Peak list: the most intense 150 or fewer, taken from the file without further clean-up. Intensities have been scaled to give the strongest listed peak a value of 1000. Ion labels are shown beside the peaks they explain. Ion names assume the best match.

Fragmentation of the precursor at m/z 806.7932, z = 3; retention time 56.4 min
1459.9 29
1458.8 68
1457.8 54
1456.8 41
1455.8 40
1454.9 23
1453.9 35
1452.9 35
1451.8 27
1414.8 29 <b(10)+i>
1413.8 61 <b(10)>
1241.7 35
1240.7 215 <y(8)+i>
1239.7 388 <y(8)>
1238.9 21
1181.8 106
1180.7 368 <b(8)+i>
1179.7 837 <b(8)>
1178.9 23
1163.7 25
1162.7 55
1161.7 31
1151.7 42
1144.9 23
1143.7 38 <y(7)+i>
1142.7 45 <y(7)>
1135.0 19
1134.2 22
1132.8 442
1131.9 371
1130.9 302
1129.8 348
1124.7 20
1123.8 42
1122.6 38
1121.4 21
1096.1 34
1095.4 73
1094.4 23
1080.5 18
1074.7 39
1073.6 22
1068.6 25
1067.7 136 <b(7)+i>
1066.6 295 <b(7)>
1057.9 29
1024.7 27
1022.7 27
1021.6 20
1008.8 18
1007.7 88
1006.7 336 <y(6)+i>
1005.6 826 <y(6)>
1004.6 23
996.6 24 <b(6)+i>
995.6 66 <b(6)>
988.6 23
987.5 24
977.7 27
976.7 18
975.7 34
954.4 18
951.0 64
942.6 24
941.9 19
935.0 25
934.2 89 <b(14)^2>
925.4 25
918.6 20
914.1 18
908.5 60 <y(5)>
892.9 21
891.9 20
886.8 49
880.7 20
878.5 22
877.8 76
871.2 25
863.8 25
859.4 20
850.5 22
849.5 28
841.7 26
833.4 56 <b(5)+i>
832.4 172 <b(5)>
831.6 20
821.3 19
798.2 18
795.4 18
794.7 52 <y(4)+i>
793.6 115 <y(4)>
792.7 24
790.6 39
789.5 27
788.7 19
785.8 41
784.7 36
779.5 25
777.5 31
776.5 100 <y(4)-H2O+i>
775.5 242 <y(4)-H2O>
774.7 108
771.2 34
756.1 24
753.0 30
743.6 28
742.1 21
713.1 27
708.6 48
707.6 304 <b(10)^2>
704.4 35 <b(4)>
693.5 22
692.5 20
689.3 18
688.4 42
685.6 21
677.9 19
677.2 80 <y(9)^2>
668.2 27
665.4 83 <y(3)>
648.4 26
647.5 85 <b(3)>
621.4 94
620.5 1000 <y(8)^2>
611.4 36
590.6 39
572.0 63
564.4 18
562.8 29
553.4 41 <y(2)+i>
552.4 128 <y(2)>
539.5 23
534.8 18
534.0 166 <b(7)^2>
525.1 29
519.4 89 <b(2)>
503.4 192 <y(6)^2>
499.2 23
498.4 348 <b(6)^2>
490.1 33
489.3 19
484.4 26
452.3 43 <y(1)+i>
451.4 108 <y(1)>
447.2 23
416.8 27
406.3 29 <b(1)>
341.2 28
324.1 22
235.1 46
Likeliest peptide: (tmtpro)-TIQGQYAIPHPDQLTK(tmtpro)
Confidence: 0.99
Mods: a TMTpro tag on the N-terminus and a TMTpro tag on K16; Molecular formula: C97[13C]14H178N24[15N]4O31; Precursor mass error: +0.6 ppm; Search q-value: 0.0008; Source protein: Poly(rC)-binding protein 3 (PCBP3, P57721); Taxon: Homo sapiens

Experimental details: The sample under study is from Homo sapiens. Recorded for this sample: material: retina (macular punch inferior to fovea); mixed in multiplex: post-mortem interval 12 h and 18 h, 7 donors; fraction: high pH fraction 29% acetonitrile. Proteolysis was carried out with trypsin. Acquisition: CID on Orbitrap Eclipse. Expect fragment mass errors of up to 0.5 m/z.